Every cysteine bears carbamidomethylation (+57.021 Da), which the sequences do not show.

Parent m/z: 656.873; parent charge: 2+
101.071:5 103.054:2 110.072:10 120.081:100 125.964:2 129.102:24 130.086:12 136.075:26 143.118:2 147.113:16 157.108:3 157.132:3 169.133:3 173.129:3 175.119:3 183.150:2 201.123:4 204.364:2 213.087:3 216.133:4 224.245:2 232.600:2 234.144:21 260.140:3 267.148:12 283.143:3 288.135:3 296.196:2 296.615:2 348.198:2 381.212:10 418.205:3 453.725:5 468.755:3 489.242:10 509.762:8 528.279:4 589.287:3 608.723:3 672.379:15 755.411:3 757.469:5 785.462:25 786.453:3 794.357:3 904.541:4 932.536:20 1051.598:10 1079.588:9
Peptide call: RPLSAFIFFSK
Conf.: firm, 99%
Other candidates: none close
Calculated mass: 1311.7339 Da; Protein match: HMG (High mobility group) box domain-containing protein (TGGT1_210408, S7UPQ8); Location: 22-32; Taxon: Toxoplasma gondii; Order not fixed by the main ion series: R1-F6
Peak assignments:
147.11  y1
234.14  y2
381.21  y3
528.28  y4
672.38  b6
785.46  b7
932.54  b8
1079.59  b9
129.10  y1-H2O
130.09  y1-NH3
216.13  y2-H2O
757.47  a7
904.54  a8
1051.60  a9
173.13  internal-LS-CO
201.12  internal-LS
120.08  Imm-F

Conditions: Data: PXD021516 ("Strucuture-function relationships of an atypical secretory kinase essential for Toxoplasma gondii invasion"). Biological source: Toxoplasma gondii GT1. Enzymatic digestion was performed using trypsin. Acquisition was done on Q Exactive Plus.